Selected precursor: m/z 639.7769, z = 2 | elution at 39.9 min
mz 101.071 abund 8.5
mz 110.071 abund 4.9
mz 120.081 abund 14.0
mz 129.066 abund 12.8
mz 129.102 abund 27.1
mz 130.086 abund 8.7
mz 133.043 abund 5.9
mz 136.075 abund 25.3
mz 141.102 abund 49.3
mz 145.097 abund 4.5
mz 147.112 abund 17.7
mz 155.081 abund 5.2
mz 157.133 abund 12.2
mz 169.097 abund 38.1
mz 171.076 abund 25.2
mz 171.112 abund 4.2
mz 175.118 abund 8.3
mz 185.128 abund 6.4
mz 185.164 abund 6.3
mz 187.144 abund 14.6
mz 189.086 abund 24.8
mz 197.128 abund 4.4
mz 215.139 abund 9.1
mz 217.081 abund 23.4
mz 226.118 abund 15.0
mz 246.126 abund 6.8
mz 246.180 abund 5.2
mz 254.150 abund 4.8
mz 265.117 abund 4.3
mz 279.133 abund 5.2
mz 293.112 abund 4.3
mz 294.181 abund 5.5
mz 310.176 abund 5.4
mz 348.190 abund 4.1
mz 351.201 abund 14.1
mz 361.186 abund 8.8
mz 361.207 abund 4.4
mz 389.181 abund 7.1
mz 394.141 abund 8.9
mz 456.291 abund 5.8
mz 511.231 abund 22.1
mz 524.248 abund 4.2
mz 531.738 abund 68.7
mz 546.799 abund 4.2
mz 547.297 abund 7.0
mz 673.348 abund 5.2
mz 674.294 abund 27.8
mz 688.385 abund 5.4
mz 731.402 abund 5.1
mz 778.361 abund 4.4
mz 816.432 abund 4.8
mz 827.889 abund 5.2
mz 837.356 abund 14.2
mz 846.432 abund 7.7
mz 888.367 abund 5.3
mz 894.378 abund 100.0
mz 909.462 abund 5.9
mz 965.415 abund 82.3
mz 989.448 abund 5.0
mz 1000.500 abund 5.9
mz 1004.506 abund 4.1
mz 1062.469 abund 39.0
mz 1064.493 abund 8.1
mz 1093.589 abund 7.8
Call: TDPAGYYC(cam)GFK
Probability correct: 99%
Elemental formula: C58H79N13O18S | Monoisotopic mass: 1277.5387 Da | Precursor error: +0.4 ppm | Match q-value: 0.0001 | Stretches of unproven order: T1-D2
Marked peaks: 147.112 is y1, 294.181 is y2, 351.201 is y3, 511.231 is y4, 674.294 is y5, 837.356 is y6, 894.378 is y7, 965.415 is y8, 1062.469 is y9, 531.738 is y9^2, 217.081 is b2, 129.102 is y1-H2O, 130.086 is y1-NH3, 189.086 is a2, 101.071 is internal AG-CO, 129.066 is internal AG, 141.102 is internal PA-CO, 169.097 is internal PA, 226.118 is internal PAG, 389.181 is internal PAGY, 120.081 is imm(F), 133.043 is imm(C(cam)), 136.075 is imm(Y)

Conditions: The material is from Actinia fragacea. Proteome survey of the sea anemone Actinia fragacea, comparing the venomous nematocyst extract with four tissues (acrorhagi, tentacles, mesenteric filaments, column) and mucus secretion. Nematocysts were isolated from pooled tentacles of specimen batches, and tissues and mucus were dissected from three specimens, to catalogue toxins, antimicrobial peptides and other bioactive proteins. Sample conditions: material: nematocysts; extract: SDT buffer protein extract, trypsin digest. The proteins were cleaved with trypsin. Recorded on Q Exactive HF.